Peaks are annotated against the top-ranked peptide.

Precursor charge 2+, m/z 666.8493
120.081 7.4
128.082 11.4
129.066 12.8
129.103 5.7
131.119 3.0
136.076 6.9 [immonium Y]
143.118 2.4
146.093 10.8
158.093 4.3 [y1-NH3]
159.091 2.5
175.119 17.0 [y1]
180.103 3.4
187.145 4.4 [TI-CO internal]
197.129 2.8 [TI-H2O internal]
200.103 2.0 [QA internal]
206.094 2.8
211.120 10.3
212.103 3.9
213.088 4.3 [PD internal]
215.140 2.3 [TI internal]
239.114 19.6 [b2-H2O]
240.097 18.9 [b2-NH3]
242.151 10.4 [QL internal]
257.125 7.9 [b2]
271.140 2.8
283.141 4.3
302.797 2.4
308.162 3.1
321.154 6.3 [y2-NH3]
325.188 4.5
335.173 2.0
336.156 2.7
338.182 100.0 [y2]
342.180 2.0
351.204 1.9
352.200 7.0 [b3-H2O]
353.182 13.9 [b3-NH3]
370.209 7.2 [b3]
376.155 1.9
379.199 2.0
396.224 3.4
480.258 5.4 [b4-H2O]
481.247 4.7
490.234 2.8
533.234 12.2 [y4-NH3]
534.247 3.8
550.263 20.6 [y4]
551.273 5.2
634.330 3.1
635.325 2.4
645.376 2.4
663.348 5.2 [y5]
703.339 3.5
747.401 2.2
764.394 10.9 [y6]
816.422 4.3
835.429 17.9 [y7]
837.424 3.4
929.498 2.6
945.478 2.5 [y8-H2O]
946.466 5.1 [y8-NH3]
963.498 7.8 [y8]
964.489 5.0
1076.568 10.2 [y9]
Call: QQLQATIPDYR (confidence 0.99)
Theoretical neutral mass: 1331.6834 Da | Precursor error: +0.5 ppm | Bonds covered: 8 of 10 | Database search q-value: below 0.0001 | Protein: Conjugal transfer protein (pilX5, B1VJ48) | Protein positions: 231-241 | Protein's organism: Proteus mirabilis | Neutral mass: 1331.684 Da

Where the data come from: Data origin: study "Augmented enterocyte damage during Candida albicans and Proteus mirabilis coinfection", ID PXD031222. Species listed for the study: Candida albicans and Proteus mirabilis HI4320. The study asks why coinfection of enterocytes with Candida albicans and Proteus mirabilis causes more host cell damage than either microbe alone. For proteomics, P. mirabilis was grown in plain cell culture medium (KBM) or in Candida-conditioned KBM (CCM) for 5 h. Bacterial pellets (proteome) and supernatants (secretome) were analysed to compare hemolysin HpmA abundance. Pellets were bead-beaten in SDS lysis buffer; supernatants were concentrated on C4 SPE. Proteins were reduced, alkylated, acetone-precipitated and digested with trypsin/LysC. Nano-LC on a 50 cm C18 column, positive ESI, Q Exactive HF data-dependent Top15 HCD, label-free. Conditions of this sample: strain: HI4320; medium: KBM cell culture medium; treatment: none (unconditioned medium); time: 5 h. Proteins were subjected to digestion with trypsin. The instrument used was Q Exactive HF.